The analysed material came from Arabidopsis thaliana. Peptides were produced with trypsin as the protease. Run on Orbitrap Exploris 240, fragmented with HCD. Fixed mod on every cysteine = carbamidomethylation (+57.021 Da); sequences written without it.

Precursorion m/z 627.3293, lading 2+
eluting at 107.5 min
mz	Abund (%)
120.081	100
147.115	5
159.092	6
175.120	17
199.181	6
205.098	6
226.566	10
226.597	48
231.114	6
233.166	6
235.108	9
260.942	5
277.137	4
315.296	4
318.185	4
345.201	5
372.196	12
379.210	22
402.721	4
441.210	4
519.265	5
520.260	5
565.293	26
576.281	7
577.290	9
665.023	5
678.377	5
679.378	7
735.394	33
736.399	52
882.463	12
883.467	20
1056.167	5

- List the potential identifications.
  #1 [Gln->pyro-Glu]-QFLFGLWGFR, secure, 99%

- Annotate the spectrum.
  120.08 immonium F, 159.09 immonium W, 175.12 y1, 205.10 FG internal, 231.11 a2, 318.19 LFG internal, 372.20 b3, 379.21 y3, 519.27 b4, 565.29 y4, 576.28 b5, 678.38 y5, 735.39 y6, 882.46 y7

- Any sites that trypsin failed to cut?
  Zero missed sites.

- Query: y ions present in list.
  y1, y3, y4, y5, y6 and y7.

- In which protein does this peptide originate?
  Protein TIC 56, chloroplastic (TIC56, Q7Y1W1), residues 195 to 204; number of other genes with the same peptide: 2.